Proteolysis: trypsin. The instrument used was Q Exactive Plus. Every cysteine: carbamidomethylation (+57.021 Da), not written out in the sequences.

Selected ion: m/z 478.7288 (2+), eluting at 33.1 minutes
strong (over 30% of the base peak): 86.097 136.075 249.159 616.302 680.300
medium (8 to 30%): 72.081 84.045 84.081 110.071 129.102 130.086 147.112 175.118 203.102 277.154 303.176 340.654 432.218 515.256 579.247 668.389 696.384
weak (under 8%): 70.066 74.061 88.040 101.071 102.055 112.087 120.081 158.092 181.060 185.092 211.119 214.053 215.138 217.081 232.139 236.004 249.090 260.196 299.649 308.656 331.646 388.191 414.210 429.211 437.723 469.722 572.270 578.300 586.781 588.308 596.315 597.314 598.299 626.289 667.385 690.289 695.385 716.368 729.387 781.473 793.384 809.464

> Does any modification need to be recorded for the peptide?
Yes, report oxidation on M4.

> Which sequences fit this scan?
YLTM(+15.99)EAGR
P(correct): 0.99
Alternatives: none

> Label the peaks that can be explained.
y1 (175.118), y2 (232.139), y3 (303.176), y4 (432.218), y6 (680.300), y6^2 (340.654), y7 (793.384), b2 (277.154), y1-NH3 (158.092), y4-H2O (414.210), y5-CH4SO (515.256), y6-CH4SO (616.302), y6-CH4SO^2 (308.656), y6-H2O^2 (331.646), y7-CH4SO (729.387), y7-H2O^2 (388.191), a2 (249.159), precursor-H2O^2 (469.722), internal-LT (215.138), internal-TM(+15.99) (249.090), imm. T (74.061), imm. E-H2O (84.045), imm. L/I (86.097), imm. E (102.055), imm. R-NH3 (112.087), imm. Y (136.075)

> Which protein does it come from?
Leucine-rich repeat and calponin homology domain-containing protein 4 (Lrch4, Q921G6), residues 257 to 264 (shared; other genes: 2).

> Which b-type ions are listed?
b2.